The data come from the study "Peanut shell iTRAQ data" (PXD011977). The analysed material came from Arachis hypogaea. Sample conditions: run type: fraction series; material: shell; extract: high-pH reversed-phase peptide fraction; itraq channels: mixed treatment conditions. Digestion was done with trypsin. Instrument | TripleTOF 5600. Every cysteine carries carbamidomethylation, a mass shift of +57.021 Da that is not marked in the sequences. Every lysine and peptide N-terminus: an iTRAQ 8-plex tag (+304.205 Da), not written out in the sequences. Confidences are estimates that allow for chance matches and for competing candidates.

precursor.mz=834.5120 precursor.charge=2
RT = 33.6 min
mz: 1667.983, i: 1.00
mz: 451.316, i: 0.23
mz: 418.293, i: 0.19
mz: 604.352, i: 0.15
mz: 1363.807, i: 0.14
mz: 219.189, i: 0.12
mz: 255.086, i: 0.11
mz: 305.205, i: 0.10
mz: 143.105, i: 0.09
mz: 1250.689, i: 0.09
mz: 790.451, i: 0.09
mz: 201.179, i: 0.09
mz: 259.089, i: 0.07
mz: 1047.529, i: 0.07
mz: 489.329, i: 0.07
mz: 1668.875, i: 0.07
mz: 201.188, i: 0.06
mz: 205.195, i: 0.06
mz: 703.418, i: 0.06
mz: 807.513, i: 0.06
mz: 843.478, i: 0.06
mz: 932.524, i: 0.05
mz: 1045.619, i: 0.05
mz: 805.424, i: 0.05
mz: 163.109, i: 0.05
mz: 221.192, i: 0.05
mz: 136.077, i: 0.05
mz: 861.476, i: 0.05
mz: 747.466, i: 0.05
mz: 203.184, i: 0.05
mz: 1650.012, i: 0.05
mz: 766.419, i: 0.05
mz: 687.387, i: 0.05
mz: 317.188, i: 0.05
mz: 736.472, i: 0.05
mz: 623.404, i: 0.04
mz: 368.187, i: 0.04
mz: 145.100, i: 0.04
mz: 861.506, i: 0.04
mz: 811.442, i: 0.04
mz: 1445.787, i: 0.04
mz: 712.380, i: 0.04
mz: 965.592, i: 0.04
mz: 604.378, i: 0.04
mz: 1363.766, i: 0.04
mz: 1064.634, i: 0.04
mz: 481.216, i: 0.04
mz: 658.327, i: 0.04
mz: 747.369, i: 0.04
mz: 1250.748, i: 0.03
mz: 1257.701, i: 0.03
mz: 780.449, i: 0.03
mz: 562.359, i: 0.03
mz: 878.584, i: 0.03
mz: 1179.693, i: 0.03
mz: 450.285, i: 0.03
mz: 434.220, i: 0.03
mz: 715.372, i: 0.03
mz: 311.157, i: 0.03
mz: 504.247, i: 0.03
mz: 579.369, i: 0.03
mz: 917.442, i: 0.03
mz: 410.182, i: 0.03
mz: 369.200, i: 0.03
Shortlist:
- LADVSAAITAK (50%)
- LADVSAALTAK (50%)
These differ only by I and L, which have the same mass.
Precursor neutral mass: 1667.009 Da
Fragment annotation for the leading candidate:
418.293 b1
451.316 y1
489.329 b2
604.352 b3
623.404 y3
703.418 b4
736.472 y4
790.451 b5
807.513 y5
843.478 b6-H2O
861.506 b6
932.524 b7
965.592 y7
1045.619 b8
1064.634 y8
1179.693 y9
1250.748 y10